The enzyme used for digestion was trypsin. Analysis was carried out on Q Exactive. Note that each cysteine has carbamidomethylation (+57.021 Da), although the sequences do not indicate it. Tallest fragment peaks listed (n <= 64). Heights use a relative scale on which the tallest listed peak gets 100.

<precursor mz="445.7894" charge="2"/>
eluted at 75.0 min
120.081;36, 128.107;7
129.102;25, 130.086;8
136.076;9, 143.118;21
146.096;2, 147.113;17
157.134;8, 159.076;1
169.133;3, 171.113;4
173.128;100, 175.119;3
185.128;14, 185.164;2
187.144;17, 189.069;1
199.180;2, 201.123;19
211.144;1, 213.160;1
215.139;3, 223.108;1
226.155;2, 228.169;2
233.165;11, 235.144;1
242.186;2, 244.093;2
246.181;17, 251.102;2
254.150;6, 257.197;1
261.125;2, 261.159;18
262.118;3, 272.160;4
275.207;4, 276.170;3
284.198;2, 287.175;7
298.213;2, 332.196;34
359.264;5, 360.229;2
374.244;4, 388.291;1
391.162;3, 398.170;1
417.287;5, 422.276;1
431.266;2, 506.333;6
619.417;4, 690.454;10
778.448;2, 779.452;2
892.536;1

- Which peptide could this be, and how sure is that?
  SLALFIVK [very high]

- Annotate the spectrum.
  y_1 147.113
y_2 246.181
y_3 359.264
y_4 506.333
y_5 619.417
y_6 690.454
b_2 201.123
b_3 272.160
y_1-H2O 129.102
y_1-NH3 130.086
y_2-H2O 228.169
b_3-H2O 254.150
a_2 173.128
internal LA-CO 157.134
internal LA 185.128
internal IV-CO 185.164
internal IV 213.160
internal LF-CO 233.165
internal LF 261.159
internal LAL 298.213
internal ALF 332.196
internal FIV 360.229
internal LFI 374.244
F immonium 120.081

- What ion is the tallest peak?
  m/z 173.128 is due to a_2, that is, the first 2 residues (SL), charge 1+, minus CO.